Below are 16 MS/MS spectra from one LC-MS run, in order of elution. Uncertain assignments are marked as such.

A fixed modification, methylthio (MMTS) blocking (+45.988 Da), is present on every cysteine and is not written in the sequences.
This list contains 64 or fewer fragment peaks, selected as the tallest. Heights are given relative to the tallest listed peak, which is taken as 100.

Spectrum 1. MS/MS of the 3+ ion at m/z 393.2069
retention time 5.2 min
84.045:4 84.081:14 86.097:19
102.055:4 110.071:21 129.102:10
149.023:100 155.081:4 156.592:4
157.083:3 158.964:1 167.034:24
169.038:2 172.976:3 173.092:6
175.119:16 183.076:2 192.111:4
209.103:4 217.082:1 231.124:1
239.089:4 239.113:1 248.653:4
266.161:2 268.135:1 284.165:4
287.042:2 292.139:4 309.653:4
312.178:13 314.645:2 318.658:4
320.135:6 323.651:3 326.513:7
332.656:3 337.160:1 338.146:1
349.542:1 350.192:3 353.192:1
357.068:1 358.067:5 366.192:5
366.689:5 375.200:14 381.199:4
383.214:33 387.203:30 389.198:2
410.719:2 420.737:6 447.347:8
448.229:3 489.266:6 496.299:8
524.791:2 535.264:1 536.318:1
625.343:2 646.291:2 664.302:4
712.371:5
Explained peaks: none
Putative peptide: unassigned

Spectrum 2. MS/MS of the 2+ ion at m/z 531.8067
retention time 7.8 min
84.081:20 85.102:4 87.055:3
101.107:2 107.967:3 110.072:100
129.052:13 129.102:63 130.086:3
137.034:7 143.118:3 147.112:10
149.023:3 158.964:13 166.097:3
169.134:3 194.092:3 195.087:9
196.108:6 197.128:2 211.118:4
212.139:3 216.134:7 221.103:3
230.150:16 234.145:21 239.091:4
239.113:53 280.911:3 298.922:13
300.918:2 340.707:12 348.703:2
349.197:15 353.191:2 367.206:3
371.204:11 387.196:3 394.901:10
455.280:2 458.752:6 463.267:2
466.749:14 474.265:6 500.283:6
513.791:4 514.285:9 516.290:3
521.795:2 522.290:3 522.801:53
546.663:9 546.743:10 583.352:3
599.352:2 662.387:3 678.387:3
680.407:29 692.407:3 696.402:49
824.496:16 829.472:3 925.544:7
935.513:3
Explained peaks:
* 84.081 = imm(K-NH3)
* 101.107 = imm(K)
* 110.072 = imm(H)
* 129.102 = y1-H2O
* 130.086 = y1-NH3
* 147.112 = y1
* 211.118 = a2
* 212.139 = int TK-H2O
* 216.134 = y2-H2O
* 221.103 = b2-H2O
* 230.150 = int TK
* 234.145 = y2
* 239.113 = b2
* 348.703 = y6^2
* 349.197 = b3-H2O
* 353.191 = y3-H2O
* 367.206 = b3
* 371.204 = y3
* 458.752 = b8^2
* 463.267 = int P(+15.99)VIH
* 522.801 = parent-H2O^2
* 583.352 = y5
* 678.387 = y6-H2O
* 692.407 = b6
* 696.402 = y6
* 824.496 = y7
* 829.472 = b7
* 925.544 = y8
Putative peptide: HTKP(+15.99)VIHSK (confidence 30%)

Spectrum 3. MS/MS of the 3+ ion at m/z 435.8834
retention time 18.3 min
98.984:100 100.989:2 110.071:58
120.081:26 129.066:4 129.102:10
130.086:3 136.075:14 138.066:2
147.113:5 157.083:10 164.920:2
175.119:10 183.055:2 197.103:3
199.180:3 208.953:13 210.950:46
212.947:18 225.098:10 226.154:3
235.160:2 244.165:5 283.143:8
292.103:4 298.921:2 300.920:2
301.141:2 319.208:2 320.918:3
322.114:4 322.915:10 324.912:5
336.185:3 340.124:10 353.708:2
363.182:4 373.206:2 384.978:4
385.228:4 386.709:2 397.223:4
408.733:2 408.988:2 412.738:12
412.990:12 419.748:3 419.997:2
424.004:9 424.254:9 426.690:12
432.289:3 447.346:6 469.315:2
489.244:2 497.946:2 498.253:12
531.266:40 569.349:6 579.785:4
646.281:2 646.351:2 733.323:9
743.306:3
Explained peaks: none
Putative peptide: not identified

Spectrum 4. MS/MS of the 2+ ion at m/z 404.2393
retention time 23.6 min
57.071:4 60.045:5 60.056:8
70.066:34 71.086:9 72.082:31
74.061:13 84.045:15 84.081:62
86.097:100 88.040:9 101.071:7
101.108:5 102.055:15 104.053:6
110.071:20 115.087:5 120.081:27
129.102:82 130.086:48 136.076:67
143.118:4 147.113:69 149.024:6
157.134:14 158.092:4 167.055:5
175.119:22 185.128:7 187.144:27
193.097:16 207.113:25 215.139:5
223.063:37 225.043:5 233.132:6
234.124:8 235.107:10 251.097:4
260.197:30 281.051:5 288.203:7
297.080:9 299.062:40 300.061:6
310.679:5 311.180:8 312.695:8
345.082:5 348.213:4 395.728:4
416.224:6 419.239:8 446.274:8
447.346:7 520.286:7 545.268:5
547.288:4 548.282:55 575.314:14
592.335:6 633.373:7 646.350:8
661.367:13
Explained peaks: none
Putative peptide: unidentified

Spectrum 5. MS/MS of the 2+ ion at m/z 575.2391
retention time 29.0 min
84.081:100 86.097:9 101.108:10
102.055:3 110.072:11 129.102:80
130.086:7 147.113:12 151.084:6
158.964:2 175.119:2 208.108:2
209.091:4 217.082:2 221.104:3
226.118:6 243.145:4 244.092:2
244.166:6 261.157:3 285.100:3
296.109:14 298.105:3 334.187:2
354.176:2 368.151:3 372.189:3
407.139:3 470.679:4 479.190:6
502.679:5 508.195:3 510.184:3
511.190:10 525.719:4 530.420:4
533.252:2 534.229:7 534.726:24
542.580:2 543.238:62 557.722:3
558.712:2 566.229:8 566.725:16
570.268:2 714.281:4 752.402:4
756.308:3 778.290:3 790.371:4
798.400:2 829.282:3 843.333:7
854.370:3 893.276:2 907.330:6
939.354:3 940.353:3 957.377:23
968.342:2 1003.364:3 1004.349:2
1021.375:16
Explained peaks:
* 84.081 = imm(K-NH3)
* 86.097 = imm(L/I)
* 101.108 = a1
* 102.055 = imm(E)
* 129.102 = y1-H2O
* 130.086 = y1-NH3
* 147.113 = y1
* 226.118 = b2-NH3
* 243.145 = b2
* 296.109 = y2
* 354.176 = b3-H2O
* 372.189 = b3
* 479.190 = y8-CH4SO^2
* 502.679 = y8-NH3^2
* 511.190 = y8^2
* 543.238 = parent-CH4SO^2
* 566.229 = parent-H2O^2
* 566.725 = parent-NH3^2
* 778.290 = y6
* 790.371 = b7-CH4SO
* 843.333 = y7-CH4SO
* 854.370 = b7
* 907.330 = y7
* 957.377 = y8-CH4SO
* 1003.364 = b8
* 1004.349 = y8-NH3
* 1021.375 = y8
Putative peptide: KNEALM(+15.99)ECK with a sodium ion in place of a proton (+21.982 Da); the site is not settled (confidence 90%)
Organism: Homo sapiens

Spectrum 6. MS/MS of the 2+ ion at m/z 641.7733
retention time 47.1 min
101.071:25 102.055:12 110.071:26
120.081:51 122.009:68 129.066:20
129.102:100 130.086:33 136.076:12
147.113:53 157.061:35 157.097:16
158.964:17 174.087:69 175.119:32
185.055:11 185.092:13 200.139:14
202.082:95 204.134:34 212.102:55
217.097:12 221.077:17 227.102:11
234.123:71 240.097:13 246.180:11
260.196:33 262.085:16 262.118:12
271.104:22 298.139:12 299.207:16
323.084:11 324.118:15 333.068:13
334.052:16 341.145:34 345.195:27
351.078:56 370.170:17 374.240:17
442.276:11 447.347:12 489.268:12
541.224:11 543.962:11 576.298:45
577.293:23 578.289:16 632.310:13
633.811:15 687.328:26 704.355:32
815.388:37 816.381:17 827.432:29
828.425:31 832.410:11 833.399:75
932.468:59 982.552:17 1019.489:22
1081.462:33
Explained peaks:
* 101.071 = imm(Q)
* 129.102 = y1-H2O
* 130.086 = y1-NH3
* 147.113 = y1
* 174.087 = a2
* 185.055 = b2-NH3
* 202.082 = b2
* 260.196 = y2
* 323.084 = a3
* 333.068 = b3-H2O
* 334.052 = b3-NH3
* 351.078 = b3
* 374.240 = y3
* 489.268 = y4
* 576.298 = y5
* 687.328 = y6-NH3
* 704.355 = y6
* 815.388 = y7-H2O
* 833.399 = y7
* 932.468 = y8
* 1081.462 = y9
Putative peptide: NSCVQ(+0.98)QSDNLK (confidence 95%)
Formula: C49H83N15O21S2 | Organism: Homo sapiens | Residues the ladder does not order: N1-S2

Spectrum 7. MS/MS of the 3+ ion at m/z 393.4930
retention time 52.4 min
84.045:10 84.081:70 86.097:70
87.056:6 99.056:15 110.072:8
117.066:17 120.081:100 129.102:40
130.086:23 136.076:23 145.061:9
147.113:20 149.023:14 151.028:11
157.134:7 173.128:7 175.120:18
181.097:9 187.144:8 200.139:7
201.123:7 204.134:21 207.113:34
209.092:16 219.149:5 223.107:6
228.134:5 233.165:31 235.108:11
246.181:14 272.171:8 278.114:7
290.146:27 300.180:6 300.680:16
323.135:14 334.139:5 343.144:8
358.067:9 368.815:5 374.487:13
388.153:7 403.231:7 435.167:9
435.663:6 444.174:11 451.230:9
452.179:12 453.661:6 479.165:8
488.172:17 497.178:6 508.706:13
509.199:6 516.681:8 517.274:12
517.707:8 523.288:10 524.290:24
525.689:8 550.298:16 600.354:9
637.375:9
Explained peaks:
* 84.081 = imm(K-NH3)
* 86.097 = imm(L/I)
* 117.066 = a2
* 120.081 = imm(F)
* 129.102 = y1-H2O
* 130.086 = y1-NH3
* 145.061 = b2
* 147.113 = y1
* 204.134 = y2
* 228.134 = int GLG
* 374.487 = y11^3
* 435.167 = y9-H2O^2
* 435.663 = y9-NH3^2
* 444.174 = y9^2
* 508.706 = y10-H2O^2
* 509.199 = y10-NH3^2
* 517.707 = y10^2
Putative peptide: GSFSDTGLGDGK + a calcium ion in place of two protons (+37.947 Da) (site open) (confidence 40%)

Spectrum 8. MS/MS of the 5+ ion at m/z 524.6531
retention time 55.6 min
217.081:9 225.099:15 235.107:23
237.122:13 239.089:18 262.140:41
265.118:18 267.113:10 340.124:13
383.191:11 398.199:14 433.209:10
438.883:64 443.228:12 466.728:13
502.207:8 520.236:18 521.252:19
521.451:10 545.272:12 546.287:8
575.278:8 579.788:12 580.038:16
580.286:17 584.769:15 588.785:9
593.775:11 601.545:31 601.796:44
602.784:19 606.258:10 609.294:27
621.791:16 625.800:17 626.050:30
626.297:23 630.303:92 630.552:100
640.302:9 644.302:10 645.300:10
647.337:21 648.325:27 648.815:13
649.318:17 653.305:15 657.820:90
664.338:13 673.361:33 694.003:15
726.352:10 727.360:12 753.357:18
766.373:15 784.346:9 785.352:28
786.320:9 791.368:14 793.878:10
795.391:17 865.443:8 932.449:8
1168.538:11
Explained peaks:
* 217.081 = b2
* 225.099 = int SH
* 262.140 = y2
* 340.124 = int N(+0.98)SH
* 383.191 = int PGVE
* 398.199 = y6^2
* 438.883 = y11^3
* 466.728 = y7^2
* 502.207 = y4-H2O
* 521.252 = parent-NH3^5
* 521.451 = parent-NH3^5 iso1
* 584.769 = b10^2
* 609.294 = y10^2
* 630.303 = y5-H2O
* 644.302 = b11-H2O^2
* 648.325 = y5
* 648.815 = y11-H2O^2
* 649.318 = y11-NH3^2
* 653.305 = b11^2
* 657.820 = y11^2
* 694.003 = y17^3
* 726.352 = y12^2
* 795.391 = y6
* 932.449 = y7
* 1168.538 = b10
Putative peptide: TN(+0.98)SHVKEELEHPGVEHFKEEDK (confidence 85%)
Formula: C113H171N31O41 | Organism: Homo sapiens | Residues the ladder does not order: T1-N2, S3-V5, K6-E10, G13-E15, K18-E20, D21-K22

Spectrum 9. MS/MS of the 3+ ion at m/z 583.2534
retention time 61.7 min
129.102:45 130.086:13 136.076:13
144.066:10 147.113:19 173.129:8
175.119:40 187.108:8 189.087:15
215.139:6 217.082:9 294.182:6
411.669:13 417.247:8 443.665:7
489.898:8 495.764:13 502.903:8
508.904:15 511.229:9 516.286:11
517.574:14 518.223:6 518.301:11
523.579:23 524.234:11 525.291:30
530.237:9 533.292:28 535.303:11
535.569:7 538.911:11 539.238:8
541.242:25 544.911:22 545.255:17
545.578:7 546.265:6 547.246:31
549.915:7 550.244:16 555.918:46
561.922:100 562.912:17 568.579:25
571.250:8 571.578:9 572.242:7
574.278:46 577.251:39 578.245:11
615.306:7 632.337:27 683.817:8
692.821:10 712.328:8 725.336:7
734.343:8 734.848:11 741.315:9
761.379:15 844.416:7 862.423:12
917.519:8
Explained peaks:
* 175.119 = y1
* 189.087 = a2
* 217.082 = b2
* 417.247 = y3
* 443.665 = b8^2
* 495.764 = y8^2
* 511.229 = y13^3
* 544.911 = y14^3
* 561.922 = parent-CH4SO^3
* 577.251 = parent-H2O^3
* 615.306 = y5-NH3
* 632.337 = y5
* 683.817 = y12-H2O^2
* 692.821 = y12^2
* 761.379 = y6
* 844.416 = y7-H2O
* 862.423 = y7
Putative peptide: DTM(+15.99)GIADKTENTLER with a calcium ion in place of two protons (+37.947 Da); the site is not settled (confidence 90%)
Organism: Homo sapiens

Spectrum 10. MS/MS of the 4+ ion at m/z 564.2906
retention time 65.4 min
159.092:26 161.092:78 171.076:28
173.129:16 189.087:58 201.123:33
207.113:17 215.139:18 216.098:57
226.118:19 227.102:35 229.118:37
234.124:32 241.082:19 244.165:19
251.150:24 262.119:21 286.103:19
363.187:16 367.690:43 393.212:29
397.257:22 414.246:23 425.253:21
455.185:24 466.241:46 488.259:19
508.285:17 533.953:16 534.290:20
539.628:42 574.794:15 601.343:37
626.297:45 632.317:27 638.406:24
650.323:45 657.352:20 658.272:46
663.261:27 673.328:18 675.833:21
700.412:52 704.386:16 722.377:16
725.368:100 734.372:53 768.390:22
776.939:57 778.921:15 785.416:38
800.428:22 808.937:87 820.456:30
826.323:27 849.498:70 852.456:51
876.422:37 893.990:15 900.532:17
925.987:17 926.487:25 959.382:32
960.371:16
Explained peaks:
* 161.092 = a2
* 171.076 = b2-H2O
* 189.087 = b2
* 397.257 = y3
* 425.253 = y7^2
* 508.285 = y4-NH3
* 539.628 = y13^3
* 638.406 = y5
* 776.939 = y13-CH4SO^2
* 800.428 = y13-NH3^2
* 808.937 = y13^2
* 820.456 = y14-CH4SO^2
* 849.498 = y7
* 852.456 = y14^2
* 893.990 = y15-CH4SO^2
* 925.987 = y15^2
* 926.487 = y15^2 iso1
Putative peptide: TSTNFSPM(+15.99)R(+14.02)PQQPNLQHLK (confidence 35%)

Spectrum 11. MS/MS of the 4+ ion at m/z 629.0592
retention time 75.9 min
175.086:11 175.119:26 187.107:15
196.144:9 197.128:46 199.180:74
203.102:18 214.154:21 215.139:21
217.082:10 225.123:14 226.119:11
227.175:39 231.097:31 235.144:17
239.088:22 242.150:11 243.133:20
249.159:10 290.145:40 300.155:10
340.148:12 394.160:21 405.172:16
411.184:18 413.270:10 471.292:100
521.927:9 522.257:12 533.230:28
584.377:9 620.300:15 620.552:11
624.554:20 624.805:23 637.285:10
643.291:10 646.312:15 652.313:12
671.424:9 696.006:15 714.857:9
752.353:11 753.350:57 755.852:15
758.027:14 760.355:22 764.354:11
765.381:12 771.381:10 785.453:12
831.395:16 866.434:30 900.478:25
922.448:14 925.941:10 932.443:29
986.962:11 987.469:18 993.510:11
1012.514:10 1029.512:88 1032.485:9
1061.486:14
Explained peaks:
* 175.119 = y1
* 214.154 = a2
* 225.123 = b2-NH3
* 242.150 = b2
* 290.145 = y2
* 300.155 = int LN(+0.98)A
* 340.148 = b3-NH3
* 405.172 = y3
* 411.184 = b4-NH3
* 533.230 = y4
* 624.554 = parent-H2O^4
* 624.805 = parent-NH3^4
* 643.291 = y11^2
* 646.312 = y5
* 696.006 = y18^3
* 758.027 = y20^3
* 760.355 = y6
* 764.354 = y13^2
* 831.395 = y7
* 922.448 = y16^2
* 925.941 = b17-NH3^2
* 932.443 = y8
* 986.962 = y17^2
* 987.469 = y17^2 iso1
* 1061.486 = y9
Putative peptide: QLN(+0.98)AIESTKIESHETANLQDDR (confidence 95%)
Formula: C103H169N31O42 | Organism: Homo sapiens | Residues the ladder does not order: Q1-L2, N3-A4, S7-K9, I10-E11, S12-H13

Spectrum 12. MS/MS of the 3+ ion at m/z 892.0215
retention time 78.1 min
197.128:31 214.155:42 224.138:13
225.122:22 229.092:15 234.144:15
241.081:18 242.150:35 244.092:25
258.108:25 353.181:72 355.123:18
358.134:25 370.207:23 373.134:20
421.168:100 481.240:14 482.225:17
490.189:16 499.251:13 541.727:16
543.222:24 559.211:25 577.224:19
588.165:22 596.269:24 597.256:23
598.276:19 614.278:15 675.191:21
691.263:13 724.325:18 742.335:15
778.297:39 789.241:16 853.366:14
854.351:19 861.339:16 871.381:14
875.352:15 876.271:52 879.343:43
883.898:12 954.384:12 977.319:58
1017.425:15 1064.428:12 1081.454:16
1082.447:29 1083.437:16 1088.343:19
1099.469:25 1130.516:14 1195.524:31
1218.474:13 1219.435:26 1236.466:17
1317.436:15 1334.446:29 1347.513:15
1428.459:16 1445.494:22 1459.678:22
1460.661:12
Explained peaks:
* 214.155 = a2
* 224.138 = b2-H2O
* 225.122 = b2-NH3
* 229.092 = int NN
* 242.150 = b2
* 244.092 = int DQ
* 258.108 = int QE
* 353.181 = b3-NH3
* 355.123 = int QED-H2O
* 358.134 = int ENN
* 370.207 = b3
* 373.134 = int QED
* 421.168 = y3
* 481.240 = b4-H2O
* 482.225 = b4-NH3
* 490.189 = y4-H3PO4
* 499.251 = b4
* 577.224 = y5-H3PO4
* 588.165 = y4
* 596.269 = b5-H2O
* 597.256 = b5-NH3
* 614.278 = b5
* 691.263 = y6-H3PO4
* 724.325 = b6-H2O
* 742.335 = b6
* 778.297 = y7-H3PO4
* 789.241 = y6
* 853.366 = b7-H2O
* 854.351 = b7-NH3
* 871.381 = b7
* 876.271 = y7
* 879.343 = y8-H3PO4
* 977.319 = y8
* 1081.454 = b9-H2O
* 1088.343 = y9-NH3
* 1099.469 = b9
* 1195.524 = b10-NH3
* 1236.466 = y11-H3PO4
* 1334.446 = y11
Putative peptide: QLQEDQENNLQDNQTSNSS(+79.97)PCR (confidence 99%)
Formula: C99H161N34O47PS2 | Organism: Homo sapiens | Residues the ladder does not order: Q1-L2, L10-Q11, D12-Q14, N17-S18, P20-R22

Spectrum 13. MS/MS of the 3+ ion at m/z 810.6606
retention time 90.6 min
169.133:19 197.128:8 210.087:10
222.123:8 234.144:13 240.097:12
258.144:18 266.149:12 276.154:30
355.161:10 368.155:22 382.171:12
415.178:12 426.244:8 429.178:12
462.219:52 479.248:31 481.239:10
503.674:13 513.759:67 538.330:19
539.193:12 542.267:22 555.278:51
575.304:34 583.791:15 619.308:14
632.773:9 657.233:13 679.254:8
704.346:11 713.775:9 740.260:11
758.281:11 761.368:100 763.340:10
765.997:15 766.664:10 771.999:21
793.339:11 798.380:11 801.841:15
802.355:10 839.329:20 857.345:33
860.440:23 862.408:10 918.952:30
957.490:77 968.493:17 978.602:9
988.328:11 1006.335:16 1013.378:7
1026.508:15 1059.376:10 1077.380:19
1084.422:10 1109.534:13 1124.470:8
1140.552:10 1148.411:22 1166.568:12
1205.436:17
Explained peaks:
* 169.133 = int PV-CO
* 197.128 = int PV
* 258.144 = y2-H2O
* 276.154 = y2
* 429.178 = b7^2
* 462.219 = y4
* 479.248 = y9^2
* 503.674 = b8^2
* 513.759 = y10-H3PO4^2
* 539.193 = b9^2
* 575.304 = y5
* 632.773 = y12-H2O^2
* 657.233 = b5
* 704.346 = y6
* 740.260 = b6-H2O
* 758.281 = b6
* 761.368 = y7
* 839.329 = b7-H2O
* 857.345 = b7
* 860.440 = y8
* 957.490 = y9
* 988.328 = b8-H2O
* 1006.335 = b8
* 1013.378 = b19^2
* 1026.508 = y10-H3PO4
* 1059.376 = b9-H2O
* 1077.380 = b9
* 1084.422 = b10-CH4SO
* 1148.411 = b10
* 1205.436 = b11
Putative peptide: EM(+15.99)EHNTVCAAGTS(+79.97)PVGEIGEEK (confidence 85%) or EMEH(+15.99)NTVCAAGTS(+79.97)PVGEIGEEK (confidence 10%)
These differ only in where the modification sits.
Formula: C94H153N26O41PS3 | Organism: Homo sapiens | Residues the ladder does not order: E1-N5, T12-S13, E21-K22

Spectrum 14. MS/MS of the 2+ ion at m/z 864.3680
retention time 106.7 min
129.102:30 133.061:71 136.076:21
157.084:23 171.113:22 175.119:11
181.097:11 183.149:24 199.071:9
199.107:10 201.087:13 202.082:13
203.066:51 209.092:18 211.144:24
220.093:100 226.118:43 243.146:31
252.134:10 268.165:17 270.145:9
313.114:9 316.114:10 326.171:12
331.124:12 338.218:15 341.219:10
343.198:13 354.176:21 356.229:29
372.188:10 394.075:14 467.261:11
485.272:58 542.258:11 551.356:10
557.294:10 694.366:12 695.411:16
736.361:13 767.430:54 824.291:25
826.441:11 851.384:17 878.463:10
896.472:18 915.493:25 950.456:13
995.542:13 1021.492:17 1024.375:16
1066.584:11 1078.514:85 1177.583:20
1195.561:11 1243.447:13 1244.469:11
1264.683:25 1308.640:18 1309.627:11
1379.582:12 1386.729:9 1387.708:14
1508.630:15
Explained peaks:
* 133.061 = y1
* 136.076 = imm(Y)
* 171.113 = int LG
* 183.149 = int PL-CO
* 201.087 = int AE
* 202.082 = y2-H2O
* 203.066 = y2-NH3
* 211.144 = int PL
* 220.093 = y2
* 226.118 = b2-NH3
* 243.146 = b2
* 268.165 = int PLG
* 316.114 = int EDA
* 331.124 = y3-H2O
* 338.218 = b3-H2O
* 356.229 = b3
* 394.075 = int CED
* 467.261 = b4-H2O
* 485.272 = b4
* 695.411 = b6
* 915.493 = b8
* 1243.447 = y11
* 1379.582 = b12
* 1508.630 = b13
Putative peptide: NKIEPLGYCEDAESN (confidence 99%)
Formula: C71H110N18O28S2 | Organism: Homo sapiens | Residues the ladder does not order: N1-K2, P5-L6, G7-Y8, C9-A12

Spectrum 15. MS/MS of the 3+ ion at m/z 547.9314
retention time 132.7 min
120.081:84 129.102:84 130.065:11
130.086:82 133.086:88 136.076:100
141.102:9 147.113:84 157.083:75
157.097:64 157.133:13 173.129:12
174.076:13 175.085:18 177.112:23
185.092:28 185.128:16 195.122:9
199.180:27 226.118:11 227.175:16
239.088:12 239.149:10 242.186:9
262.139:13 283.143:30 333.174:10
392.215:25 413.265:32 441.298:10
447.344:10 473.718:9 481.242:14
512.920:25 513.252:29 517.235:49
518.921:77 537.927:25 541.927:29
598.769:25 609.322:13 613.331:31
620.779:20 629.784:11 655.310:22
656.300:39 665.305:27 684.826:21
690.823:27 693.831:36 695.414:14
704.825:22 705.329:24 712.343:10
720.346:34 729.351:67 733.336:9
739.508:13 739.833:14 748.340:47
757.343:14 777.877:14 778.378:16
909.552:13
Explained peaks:
* 129.102 = y1-H2O
* 130.086 = y1-NH3
* 136.076 = imm(Y)
* 147.113 = y1
* 157.097 = a2
* 185.092 = b2
* 226.118 = int PAG
* 262.139 = y2
* 333.174 = y3
* 518.921 = y14^3
* 541.927 = parent-H2O^3
* 609.322 = y5
* 684.826 = y12-H2O^2
* 693.831 = y12^2
* 720.346 = y13-H2O^2
* 729.351 = y13^2
* 777.877 = y14^2
* 778.378 = y14^2 iso1
Putative peptide: SPAGLQVLNDYLADK with a calcium ion in place of two protons (+37.947 Da) (unlocalised) (confidence 90%)
Organism: Homo sapiens

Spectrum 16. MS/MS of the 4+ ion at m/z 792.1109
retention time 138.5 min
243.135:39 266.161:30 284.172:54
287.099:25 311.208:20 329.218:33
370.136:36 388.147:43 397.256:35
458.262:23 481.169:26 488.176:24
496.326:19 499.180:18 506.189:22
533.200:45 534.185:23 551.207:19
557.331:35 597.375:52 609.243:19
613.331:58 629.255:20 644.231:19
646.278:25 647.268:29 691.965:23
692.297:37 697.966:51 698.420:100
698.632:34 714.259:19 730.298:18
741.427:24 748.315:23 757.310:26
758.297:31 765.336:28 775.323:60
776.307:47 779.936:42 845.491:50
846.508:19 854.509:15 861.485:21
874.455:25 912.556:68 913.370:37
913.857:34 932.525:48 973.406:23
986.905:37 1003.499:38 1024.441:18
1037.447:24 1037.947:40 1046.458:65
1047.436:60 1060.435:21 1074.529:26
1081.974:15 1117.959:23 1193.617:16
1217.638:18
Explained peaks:
* 243.135 = int IE
* 266.161 = y2-H2O
* 284.172 = y2
* 311.208 = b3-H2O
* 329.218 = b3
* 397.256 = y3
* 458.262 = b4
* 496.326 = y4
* 506.189 = int ENDF
* 557.331 = b5
* 597.375 = y5
* 697.966 = y17^3
* 698.420 = y6
* 845.491 = y7
* 874.455 = b8
* 913.370 = b16^2
* 932.525 = y8
* 986.905 = b17^2
* 1003.499 = b9
* 1037.447 = y17-H2O^2
* 1037.947 = y17-NH3^2
* 1046.458 = y17^2
* 1060.435 = b18^2
* 1074.529 = b10
* 1081.974 = y18^2
Putative peptide: SKIEVSTEEAPEEENDFFNSFTTVLHK plus a calcium ion in place of two protons (+37.947 Da), site not determined (confidence 90%)
Organism: Homo sapiens

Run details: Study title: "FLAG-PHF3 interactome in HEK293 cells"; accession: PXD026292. The biological material was derived from Homo sapiens. The study identifies PHF3 as a reader of the phosphorylated RNA polymerase II C-terminal domain and a regulator of transcription and mRNA stability. This dataset maps the PHF3 interactome: FLAG-tagged PHF3 was transiently expressed in HEK293T cells and immunoprecipitated with anti-FLAG beads, with empty-vector immunoprecipitations as controls, across several independent experiments. The sample: strain: HEK293T; material: cells (anti-FLAG immunoprecipitate); time: 48 h after transfection. Digestion: trypsin. Peptides were fragmented with HCD and the spectra were recorded on Q Exactive.